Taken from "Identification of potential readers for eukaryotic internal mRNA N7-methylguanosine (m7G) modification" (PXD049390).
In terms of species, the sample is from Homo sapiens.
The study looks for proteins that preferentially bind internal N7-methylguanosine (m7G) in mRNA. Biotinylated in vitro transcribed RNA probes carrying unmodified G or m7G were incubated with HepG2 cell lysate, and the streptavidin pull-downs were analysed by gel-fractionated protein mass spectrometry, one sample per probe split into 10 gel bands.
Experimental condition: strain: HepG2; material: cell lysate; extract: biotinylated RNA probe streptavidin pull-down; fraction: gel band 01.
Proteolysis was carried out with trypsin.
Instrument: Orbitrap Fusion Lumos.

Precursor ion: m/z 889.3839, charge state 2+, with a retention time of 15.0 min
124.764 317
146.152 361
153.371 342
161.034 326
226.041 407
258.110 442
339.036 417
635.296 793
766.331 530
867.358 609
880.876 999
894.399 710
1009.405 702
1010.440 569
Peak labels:
- 635.296: y5
- 766.331: y6 +M
- 894.399: y7 +Q
- 1009.405: y8 +D
- 258.110: b3-H2O
- 867.358: b8-NH3
- 880.876: p-NH3^2
Assignment: TSSLENHDQMSVNC[+57.0215]R - highly likely, 90%
Chemical formula: C68H112N24O28S2; Calculated mass: 1776.7519 Da; Precursor mass error: +0.7 ppm; Cleavages seen: 4 of 14; Protein: Endoribonuclease Dicer (DICER1, Q9UPY3); Observed mass: 1776.753 Da; Residues whose order the peaks leave open: T1-H7, S11-R15